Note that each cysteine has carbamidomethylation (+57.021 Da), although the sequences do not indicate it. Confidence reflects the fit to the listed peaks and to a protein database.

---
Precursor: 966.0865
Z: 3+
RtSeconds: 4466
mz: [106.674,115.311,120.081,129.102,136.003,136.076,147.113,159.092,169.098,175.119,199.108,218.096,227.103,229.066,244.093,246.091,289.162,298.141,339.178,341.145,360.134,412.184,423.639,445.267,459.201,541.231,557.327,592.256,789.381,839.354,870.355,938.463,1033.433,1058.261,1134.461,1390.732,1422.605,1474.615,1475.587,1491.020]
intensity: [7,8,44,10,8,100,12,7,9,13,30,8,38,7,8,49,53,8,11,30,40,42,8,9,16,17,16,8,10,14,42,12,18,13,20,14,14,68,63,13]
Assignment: NMNVFPAGADEYIPENTYFMMGDNR [90%]
Modified residues: none; Formula: C126H182N32O41S3; Precursor mass error: +2.6 ppm; Share of listed intensity explained: 70%; Bond coverage: 10 of 24; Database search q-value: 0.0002; Residues the ladder does not order: N1-M2, F5-I13, P14-N16, F19-M20, M21-D23
Marked peaks: 120.081 immonium F, 136.076 immonium Y, 169.098 int. PA, 175.119 y1, 199.108 int. PE-CO, 218.096 a2, 227.103 int. PE, 229.066 b2-NH3, 244.093 int. EN, 246.091 b2, 289.162 y2, 341.145 int. PEN, 360.134 b3, 412.184 int. TYF, 459.201 b4, 592.256 y5, 870.355 y7, 1033.433 y8, 1134.461 y9, 1474.615 y12

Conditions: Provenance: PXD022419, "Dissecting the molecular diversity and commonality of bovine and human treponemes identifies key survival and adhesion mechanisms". Sample conditions: material: cell pellet. The sample was digested using trypsin. The instrument used was Q Exactive.